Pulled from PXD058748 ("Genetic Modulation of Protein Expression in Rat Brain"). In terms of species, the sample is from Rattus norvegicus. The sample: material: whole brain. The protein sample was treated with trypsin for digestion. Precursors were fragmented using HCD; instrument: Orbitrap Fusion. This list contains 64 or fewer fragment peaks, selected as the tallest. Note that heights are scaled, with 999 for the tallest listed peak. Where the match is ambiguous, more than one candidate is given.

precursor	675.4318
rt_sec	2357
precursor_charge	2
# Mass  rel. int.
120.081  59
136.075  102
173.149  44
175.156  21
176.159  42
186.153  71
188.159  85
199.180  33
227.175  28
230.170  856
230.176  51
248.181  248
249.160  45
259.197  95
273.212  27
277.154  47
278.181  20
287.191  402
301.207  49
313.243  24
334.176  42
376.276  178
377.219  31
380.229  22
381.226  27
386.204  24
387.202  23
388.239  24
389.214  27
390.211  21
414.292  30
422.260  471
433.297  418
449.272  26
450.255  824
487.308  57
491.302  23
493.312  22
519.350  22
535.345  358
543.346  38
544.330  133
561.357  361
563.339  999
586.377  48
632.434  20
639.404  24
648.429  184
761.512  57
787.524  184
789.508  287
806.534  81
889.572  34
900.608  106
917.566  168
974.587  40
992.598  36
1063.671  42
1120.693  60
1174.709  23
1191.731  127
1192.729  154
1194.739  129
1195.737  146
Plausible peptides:
- [+229.1629]-GYLLLQGK[+229.1629] - 99%
Chemical formula: C58[13C]8H110N12[15N]2O15; Calculated mass: 1348.8484 Da; Mass error: +0.5 ppm; Matched intensity: 74%; Backbone bonds with an ion: 6 of 7; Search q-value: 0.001; Source protein: 25-hydroxycholesterol 7-alpha-hydroxylase (Cyp7b1, Q63688); Residues: 46-53
Fragment annotation: 136.075 Y immonium | 199.180 int. LL-CO | 227.175 int. LL | 230.170 intact tag | 249.160 int. YL-CO | 259.197 a(1) | 277.154 int. YL | 287.191 b(1) | 376.276 y(1) | 422.260 a(2) | 433.297 y(2) | 450.255 b(2) | 535.345 a(3) | 543.346 y(3)-H2O | 544.330 y(3)-NH3 | 561.357 y(3) | 563.339 b(3) | 761.512 a(5) | 787.524 y(5) | 789.508 b(5) | 889.572 a(6) | 900.608 y(6) | 917.566 b(6) | 974.587 b(7) | 1063.671 y(7)